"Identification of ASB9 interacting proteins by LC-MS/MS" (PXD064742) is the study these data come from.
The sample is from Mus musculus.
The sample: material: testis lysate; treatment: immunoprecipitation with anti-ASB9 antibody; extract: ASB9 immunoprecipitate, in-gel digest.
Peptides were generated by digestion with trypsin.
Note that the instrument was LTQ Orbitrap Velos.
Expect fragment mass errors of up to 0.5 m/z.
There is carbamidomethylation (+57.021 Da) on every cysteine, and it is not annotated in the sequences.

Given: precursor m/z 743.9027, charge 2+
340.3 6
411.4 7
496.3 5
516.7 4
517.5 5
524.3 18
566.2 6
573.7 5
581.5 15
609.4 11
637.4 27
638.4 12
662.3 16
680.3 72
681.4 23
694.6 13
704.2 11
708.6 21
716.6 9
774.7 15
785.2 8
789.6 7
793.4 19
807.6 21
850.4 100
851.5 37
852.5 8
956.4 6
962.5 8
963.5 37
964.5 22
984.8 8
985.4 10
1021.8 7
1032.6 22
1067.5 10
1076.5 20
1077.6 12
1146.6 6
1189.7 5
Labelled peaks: 680.3 -> y5; 793.4 -> y6 +L; 850.4 -> y7 +G; 963.5 -> y8 +L; 1076.5 -> y9 +L; 1189.7 -> y10 +I; 708.6 -> y12^2+ +PE; 411.4 -> b4; 524.3 -> b5 +L; 637.4 -> b6 +L; 694.6 -> b7 +G; 807.6 -> b8 +L; 566.2 -> y4-17; 662.3 -> y5-18; 789.6 -> b8-18; 496.3 -> a5; 609.4 -> a6; 638.4 -> b6 13C; 681.4 -> y5 13C; 851.5 -> y7 13C; 964.5 -> y8 13C; 1077.6 -> y9 13C
Interpretation: APEILLGLPFCEK
Estimated confidence: confident
Chemical formula: C69H111N15O19S; Monoisotopic mass: 1485.7901 Da; Mass error: +0.5 ppm; Share of listed intensity explained: 76%; Backbone bonds with an ion: 7 of 12; Protein match: Homeodomain-interacting protein kinase 4 (Hipk4, Q3V016); Protein positions: 183-195; Observed mass: 1485.791 Da; Residues whose order the peaks leave open: P2-E3, P9-K13